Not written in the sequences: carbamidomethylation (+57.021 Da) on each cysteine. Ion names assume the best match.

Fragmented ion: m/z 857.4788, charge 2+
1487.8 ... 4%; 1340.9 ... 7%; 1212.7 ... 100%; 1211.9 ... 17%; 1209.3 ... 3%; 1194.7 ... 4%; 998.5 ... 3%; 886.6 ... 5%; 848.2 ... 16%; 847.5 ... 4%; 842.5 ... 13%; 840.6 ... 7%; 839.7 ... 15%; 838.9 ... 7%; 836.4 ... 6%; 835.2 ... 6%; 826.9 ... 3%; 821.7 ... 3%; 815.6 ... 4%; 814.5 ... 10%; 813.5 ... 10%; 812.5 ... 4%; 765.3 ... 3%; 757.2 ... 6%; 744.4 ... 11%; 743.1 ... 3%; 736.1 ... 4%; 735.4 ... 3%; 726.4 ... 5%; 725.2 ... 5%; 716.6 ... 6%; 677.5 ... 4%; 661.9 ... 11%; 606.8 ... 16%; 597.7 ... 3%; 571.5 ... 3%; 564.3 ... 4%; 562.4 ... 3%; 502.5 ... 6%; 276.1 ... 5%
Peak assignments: y6 = 716.6, y8 = 886.6, y11 = 1212.7, y11++ = 606.8, y12 = 1340.9, y13 = 1487.8, y13++ = 744.4, b4 = 502.5, y11-H2O = 1194.7, y12-H2O++ = 661.9, a5 = 571.5
Proposed peptides:
#1 ILFQPQTAVYESLAK(+6.02) (90%)
Molecular formula: C74[13C]6H126N18O23; Mass error: -0.8 ppm; Protein's organism: Mus musculus; Neutral mass: 1712.943 Da; Residues the ladder does not order: P5-T7, A8-V9, Y10-K15

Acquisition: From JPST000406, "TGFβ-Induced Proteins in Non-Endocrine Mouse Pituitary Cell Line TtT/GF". This sample is of Mus musculus origin. Sample conditions: strain: TtT/GF; material: cultured cells; silac mix: vehicle (light) and SB431542 TGFβ receptor I inhibitor (heavy); fraction: fraction 8. Peptides were generated by digestion with trypsin. Instrument: LTQ Orbitrap. Fragments were measured at unit resolution, so match them within 0.5 m/z.